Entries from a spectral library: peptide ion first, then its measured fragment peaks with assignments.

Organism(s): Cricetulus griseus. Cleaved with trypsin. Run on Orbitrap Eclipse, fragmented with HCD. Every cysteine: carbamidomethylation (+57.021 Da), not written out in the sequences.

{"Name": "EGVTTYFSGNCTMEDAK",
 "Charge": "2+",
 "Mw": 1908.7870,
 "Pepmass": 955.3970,
 "mzs": [169.061, 174.160, 185.092, 187.071, 201.123, 218.149, 240.133, 258.144, 265.119, 268.129, 286.139, 333.177, 341.180, 348.155, 351.166, 369.175, 387.185, 434.203, 452.214, 462.220, 470.226, 593.262, 615.277, 623.299, 633.294, 651.304, 694.306, 854.337, 895.302, 968.380, 1025.399, 1042.359, 1095.417, 1112.431, 1241.495, 1259.499, 1422.562, 1523.606, 1624.658, 1625.641],
 "intensities": [9, 6, 8, 19, 5, 12, 13, 8, 5, 6, 14, 12, 6, 9, 10, 17, 9, 20, 25, 10, 11, 9, 15, 5, 9, 5, 13, 12, 5, 10, 50, 6, 5, 91, 6, 100, 63, 34, 19, 9],
 "assignment": ["b2-H2O", "", "", "b2", "y2-NH3", "y2", "", "a3", "TY internal", "b3-H2O", "b3", "y3", "", "", "", "b4-H2O", "b4", "", "", "y4", "b5-H2O", "y5", "", "", "", "", "y6", "y7", "", "y8", "y9", "", "", "y10", "y11-H2O", "y11", "y12", "y13", "y14", ""]}
Confidence: confident